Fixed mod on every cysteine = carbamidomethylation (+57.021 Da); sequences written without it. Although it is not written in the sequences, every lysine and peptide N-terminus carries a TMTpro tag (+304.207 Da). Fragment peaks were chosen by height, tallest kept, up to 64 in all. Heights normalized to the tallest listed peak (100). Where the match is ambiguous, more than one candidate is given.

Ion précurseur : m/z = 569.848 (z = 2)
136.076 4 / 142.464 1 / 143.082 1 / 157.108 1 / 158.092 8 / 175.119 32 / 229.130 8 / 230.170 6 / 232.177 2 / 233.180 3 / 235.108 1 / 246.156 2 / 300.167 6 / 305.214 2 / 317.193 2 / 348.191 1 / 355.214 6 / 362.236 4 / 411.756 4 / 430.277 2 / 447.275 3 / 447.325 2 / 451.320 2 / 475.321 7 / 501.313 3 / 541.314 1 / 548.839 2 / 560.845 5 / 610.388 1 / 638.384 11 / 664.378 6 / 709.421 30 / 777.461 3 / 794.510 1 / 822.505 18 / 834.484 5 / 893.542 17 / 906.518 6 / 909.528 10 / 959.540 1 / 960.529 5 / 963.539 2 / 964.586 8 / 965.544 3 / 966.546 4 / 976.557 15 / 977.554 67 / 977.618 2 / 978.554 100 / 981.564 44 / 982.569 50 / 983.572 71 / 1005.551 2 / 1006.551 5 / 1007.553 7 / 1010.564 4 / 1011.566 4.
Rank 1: GIYALAAR
Confidence: confident, 99%
Other contenders: none
Mods: only the fixed ones
Molecular formula: C46[13C]7H88N12[15N]2O13
Theoretical neutral mass: 1137.6831 Da
Cleavages seen: 7 of 7
Taxon: Mus musculus
Measured neutral mass: 1137.681 Da
Residues the ladder does not order: none
Matched peaks: 136.08 -> immonium Y; 157.11 -> y1-H2O; 158.09 -> y1-NH3; 175.12 -> y1; 229.13 -> y2-NH3; 246.16 -> y2; 300.17 -> y3-NH3; 305.21 -> tag ion; 317.19 -> y3; 348.19 -> IYA internal; 362.24 -> b1; 430.28 -> y4; 447.33 -> a2; 475.32 -> b2; 501.31 -> y5; 560.85 -> parent-H2O²⁺; 610.39 -> a3; 638.38 -> b3; 664.38 -> y6; 709.42 -> b4; 777.46 -> y7; 794.51 -> a5; 822.51 -> b5; 893.54 -> b6; 964.59 -> b7

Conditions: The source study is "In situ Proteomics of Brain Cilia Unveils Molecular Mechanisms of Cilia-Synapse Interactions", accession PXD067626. Sample from Mus musculus. Recorded for this sample: extract: streptavidin-enriched biotinylated proteins; fraction: fraction 9. Proteolysis was carried out with trypsin. Fragmentation was done with HCD.